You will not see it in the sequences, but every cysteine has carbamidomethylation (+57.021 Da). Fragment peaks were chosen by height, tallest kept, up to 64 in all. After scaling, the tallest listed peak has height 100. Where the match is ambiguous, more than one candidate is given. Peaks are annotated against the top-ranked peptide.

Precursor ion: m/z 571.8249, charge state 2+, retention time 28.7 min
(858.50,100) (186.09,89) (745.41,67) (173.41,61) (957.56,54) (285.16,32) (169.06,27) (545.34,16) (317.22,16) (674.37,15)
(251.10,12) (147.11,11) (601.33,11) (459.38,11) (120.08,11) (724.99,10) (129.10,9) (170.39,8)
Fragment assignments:
y1: 147.11
y3: 317.22
y5: 545.34
y6: 674.37
y7: 745.41
y8: 858.50
y9: 957.56
b2: 186.09
b3: 285.16
y1-18: 129.10
b2-17: 169.06
Candidate sequences:
- GQVIAEEVGLK (confident)
Chemical formula: C50H87N13O17
Calculated monoisotopic mass: 1141.6343 Da
Intensity explained: 78%
Bond coverage: 7 of 10
Observed mass: 1141.635 Da
Residues whose order the peaks leave open: G1-Q2, E7-V8, G9-L10

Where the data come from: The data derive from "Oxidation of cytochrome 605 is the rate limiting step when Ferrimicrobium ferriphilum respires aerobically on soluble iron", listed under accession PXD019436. Origin (species): Ferrimicrobium acidiphilum DSM 19497. Experimental condition: strain: DSM 19497; material: cells. The digest was prepared with trypsin. The fragmentation method was HCD, and the measurements were made on Orbitrap Fusion.